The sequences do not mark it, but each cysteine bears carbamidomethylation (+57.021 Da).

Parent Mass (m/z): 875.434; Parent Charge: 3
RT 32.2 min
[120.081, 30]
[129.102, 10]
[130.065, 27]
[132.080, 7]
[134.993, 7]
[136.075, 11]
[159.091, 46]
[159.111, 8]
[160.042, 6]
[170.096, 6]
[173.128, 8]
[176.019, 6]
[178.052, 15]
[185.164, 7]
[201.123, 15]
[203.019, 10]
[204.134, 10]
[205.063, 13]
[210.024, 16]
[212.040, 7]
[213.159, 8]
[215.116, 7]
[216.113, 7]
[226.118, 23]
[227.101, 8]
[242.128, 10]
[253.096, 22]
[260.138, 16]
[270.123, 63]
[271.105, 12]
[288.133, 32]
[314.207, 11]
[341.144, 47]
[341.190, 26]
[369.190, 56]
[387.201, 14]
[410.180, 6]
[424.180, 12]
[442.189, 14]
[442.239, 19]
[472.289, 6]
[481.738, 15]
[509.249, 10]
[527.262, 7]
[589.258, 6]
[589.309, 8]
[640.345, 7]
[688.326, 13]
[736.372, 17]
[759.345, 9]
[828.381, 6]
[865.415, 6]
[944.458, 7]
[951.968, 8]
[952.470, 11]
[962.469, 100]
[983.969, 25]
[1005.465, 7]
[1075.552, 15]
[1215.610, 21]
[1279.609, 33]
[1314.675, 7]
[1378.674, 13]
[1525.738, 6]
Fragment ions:
y2 +GK	204.134
y3 +H	341.190
y4 +T	442.239
y5 +F	589.309
y6 +F	736.372
y7 +E	865.415
y8 +P	962.469
y8^2	481.738
y9 +I	1075.552
y11 +GM(+15.99)	1279.609
y12 +V	1378.674
y13 +F	1525.738
y17^2	983.969
b2 +WT	288.133
b3 +V	387.201
y1-H2O	129.102
y8-H2O	944.458
y11-CH4SO	1215.610
y12-CH4SO	1314.675
y17-CH4SO^2	951.968
b2-H2O	270.123
b3-H2O	369.190
b6-H2O	640.345
a2	260.138
int(TV-CO)	173.128
int(VL-CO)	185.164
int(TV)	201.123
int(GM(+15.99))	205.063
int(VL)	213.159
int(PQ)	226.118
int(PE)	227.101
int(TVL)	314.207
int(PQD)	341.144
int(PQDT)	442.189
int(PQDTF)	589.258
int(PQDTFV)	688.326
int(PEFFTH)	759.345
imm(F)	120.081
imm(W)	159.091
y17-CH4SO^2 isotope	952.470
Call: WTVLSAPQDTFVGM(+15.99)IPEFFTHGK [very strong]
Share of listed intensity explained: 77%
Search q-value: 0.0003
Taxon: Mus musculus

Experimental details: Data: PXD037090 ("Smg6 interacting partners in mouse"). The specimen is from Mus musculus. Proteolysis: trypsin. Measured on LTQ Orbitrap Elite (HCD).